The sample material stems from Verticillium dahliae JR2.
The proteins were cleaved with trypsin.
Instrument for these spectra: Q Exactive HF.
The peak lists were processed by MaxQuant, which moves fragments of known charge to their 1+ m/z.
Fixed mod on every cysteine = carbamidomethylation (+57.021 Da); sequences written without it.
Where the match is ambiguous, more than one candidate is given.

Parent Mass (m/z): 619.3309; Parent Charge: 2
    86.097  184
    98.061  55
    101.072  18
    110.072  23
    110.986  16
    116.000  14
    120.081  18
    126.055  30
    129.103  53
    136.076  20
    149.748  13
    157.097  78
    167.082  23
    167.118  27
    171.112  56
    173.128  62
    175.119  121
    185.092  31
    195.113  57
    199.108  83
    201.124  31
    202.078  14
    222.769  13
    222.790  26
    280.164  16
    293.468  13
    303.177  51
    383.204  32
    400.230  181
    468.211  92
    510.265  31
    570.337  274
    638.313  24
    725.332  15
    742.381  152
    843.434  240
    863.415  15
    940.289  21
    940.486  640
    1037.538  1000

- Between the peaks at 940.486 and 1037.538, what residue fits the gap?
  Difference 97.052, in line with proline (P) (residue mass 97.053).

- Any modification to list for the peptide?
  No modifications to list.

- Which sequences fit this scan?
  1. LSPPTGDGLPQR - very high

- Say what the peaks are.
  Imm-L/I = 86.097 | Imm-Q = 101.072 | internal-SP-CO = 157.097 | internal-SP-H2O = 167.082 | internal-PP-CO = 167.118 | internal-GL = 171.112 | a2 = 173.128 | y1 = 175.119 | internal-SP = 185.092 | internal-PP = 195.113 | internal-PT = 199.108 | b2 = 201.124 | b3-H2O = 280.164 | y2 = 303.177 | y3-NH3 = 383.204 | y3 = 400.230 | internal-PPTGD = 468.211 | y10-H2O++ = 510.265 | y5 = 570.337 | y7 = 742.381 | y8 = 843.434 | y9 = 940.486 | y10 = 1037.538